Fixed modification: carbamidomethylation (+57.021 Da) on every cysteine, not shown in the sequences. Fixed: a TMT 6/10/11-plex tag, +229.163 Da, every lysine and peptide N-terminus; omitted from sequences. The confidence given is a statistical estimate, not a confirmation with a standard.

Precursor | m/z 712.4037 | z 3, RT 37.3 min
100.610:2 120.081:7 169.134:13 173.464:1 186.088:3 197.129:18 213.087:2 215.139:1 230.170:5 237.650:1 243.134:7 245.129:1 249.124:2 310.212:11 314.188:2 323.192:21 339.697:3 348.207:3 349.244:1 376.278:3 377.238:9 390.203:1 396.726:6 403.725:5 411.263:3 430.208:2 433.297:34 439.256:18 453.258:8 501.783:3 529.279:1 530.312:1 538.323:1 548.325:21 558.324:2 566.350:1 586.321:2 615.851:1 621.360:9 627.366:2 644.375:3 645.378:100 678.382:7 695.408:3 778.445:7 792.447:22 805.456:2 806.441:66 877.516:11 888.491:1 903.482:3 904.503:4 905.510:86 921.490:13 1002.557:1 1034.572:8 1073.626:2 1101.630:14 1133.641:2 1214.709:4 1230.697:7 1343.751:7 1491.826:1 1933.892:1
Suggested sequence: FPFGQVPVLEFPDGK (high, 99%)
Calculated mass: 2134.1869 Da
Precursor error: +1.1 ppm
Matched intensity: 92%
Bond coverage: 13 of 14
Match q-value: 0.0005
Protein: Uncharacterized protein (CHLRE_16g670973v5, A8JBE2)
Protein positions: 45-59
Protein's organism: Chlamydomonas reinhardtii
Measured neutral mass: 2134.189 Da
Stretches of unproven order: P2-F3
Assigned peaks:
120.081 → imm. F
169.134 → int(VP-CO)
186.088 → int(GQ)
197.129 → int(VP)
213.087 → int(PD)
215.139 → int(LE-CO)
230.170 → whole tag
243.134 → int(LE)
245.129 → int(PF)
310.212 → int(PVL)
314.188 → y4-H2O 2+
323.192 → y4 2+
349.244 → a1
376.278 → y1
377.238 → b1
390.203 → int(LEF)
396.726 → y5 2+
430.208 → int(PFGQ)
433.297 → y2
439.256 → int(PVLE)
529.279 → int(PFGQV)
530.312 → y3-H2O
548.325 → y3
558.324 → y8-H2O 2+
586.321 → int(PVLEF)
615.851 → y9 2+
621.360 → b3
627.366 → y4-H2O
645.378 → y4
678.382 → b4
778.445 → a5
792.447 → y5
806.441 → b5
877.516 → a6
888.491 → b6-NH3
903.482 → y6-H2O
905.510 → b6
921.490 → y6
1002.557 → b7
1034.572 → y7
1101.630 → b8
1133.641 → y8
1214.709 → b9
1230.697 → y9
1343.751 → b10

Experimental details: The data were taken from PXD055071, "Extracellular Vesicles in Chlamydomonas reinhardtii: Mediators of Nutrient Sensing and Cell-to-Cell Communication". In terms of species, the sample is from Chlamydomonas reinhardtii. Sample details: material: extracellular vesicles from culture medium. The peptides come from proteins digested with trypsin. Fragmentation by HCD; spectra measured on Orbitrap Fusion.